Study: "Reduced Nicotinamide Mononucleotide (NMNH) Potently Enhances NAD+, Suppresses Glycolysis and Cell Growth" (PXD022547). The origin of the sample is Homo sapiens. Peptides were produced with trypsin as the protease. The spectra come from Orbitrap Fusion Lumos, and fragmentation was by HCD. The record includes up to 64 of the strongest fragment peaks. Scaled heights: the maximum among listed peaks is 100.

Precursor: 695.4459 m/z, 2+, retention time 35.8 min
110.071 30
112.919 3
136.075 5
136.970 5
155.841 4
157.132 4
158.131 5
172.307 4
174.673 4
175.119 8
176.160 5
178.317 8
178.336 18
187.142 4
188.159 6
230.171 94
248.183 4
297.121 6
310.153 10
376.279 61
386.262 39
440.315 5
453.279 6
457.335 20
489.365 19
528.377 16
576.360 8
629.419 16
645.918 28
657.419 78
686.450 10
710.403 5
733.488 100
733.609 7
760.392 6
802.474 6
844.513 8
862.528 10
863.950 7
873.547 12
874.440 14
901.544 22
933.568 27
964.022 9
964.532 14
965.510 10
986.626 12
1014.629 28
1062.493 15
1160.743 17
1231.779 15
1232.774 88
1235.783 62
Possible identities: {"VK(+229.16)AEPFIK(+229.16)": "near certain"}
Elemental formula: C61[13C]8H114N12[15N]2O15 | Precursor mass error: -1.8 ppm | Matched intensity: 53% | Bonds covered: 6 of 7 | Source protein: Eukaryotic translation initiation factor 5 (EIF5, P55010) | Location: 373-380 | Protein's organism: Homo sapiens | Residues whose order the peaks leave open: P5-F6
Peak labels:
733.488: y4
230.171: tag ion
657.419: b4
376.279: y1
645.918: y7++
1014.629: b7
933.568: y6
901.544: b6
457.335: b2
489.365: y2
528.377: b3
873.547: a6
986.626: a7
862.528: y5
686.450: precursor-H2O++
844.513: y5-H2O
440.315: b2-NH3